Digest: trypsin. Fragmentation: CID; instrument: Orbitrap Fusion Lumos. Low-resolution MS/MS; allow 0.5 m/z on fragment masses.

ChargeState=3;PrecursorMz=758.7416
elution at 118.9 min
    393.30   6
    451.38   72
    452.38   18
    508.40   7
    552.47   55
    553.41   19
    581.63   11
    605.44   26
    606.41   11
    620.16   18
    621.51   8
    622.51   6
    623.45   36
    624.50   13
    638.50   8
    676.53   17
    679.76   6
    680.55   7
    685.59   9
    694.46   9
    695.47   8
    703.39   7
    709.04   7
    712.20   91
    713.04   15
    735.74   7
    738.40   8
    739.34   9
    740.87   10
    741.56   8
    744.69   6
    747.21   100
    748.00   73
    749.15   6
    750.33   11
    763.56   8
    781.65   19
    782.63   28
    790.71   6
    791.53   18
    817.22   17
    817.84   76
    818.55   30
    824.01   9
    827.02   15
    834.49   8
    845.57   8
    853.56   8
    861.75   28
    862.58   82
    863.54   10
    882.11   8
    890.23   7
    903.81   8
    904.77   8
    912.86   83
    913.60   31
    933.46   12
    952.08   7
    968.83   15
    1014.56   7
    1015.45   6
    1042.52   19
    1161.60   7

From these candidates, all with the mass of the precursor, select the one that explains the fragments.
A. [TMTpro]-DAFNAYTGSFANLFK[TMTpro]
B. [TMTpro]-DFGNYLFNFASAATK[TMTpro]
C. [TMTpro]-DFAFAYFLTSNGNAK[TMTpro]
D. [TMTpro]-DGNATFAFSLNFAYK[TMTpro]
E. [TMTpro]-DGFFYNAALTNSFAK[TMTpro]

B - [TMTpro]-DFGNYLFNFASAATK[TMTpro].

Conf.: 0.99
Marked peaks: 451.38 = y1 | 552.47 = y2 | 623.45 = y3 | 694.46 = y4 | 781.65 = y5 | 738.40 = b4 | 1014.56 = b6 | 1161.60 = b7 | 581.63 = b7^2+ | 638.50 = b8^2+ | 712.20 = b9^2+ | 747.21 = b10^2+ | 912.86 = b14^2+ | 605.44 = y3-H2O | 676.53 = y4-H2O | 763.56 = y5-H2O | 834.49 = y6-H2O | 903.81 = b14-H2O^2+ | 452.38 = y1 isotope | 553.41 = y2 isotope | 606.41 = y3-H2O isotope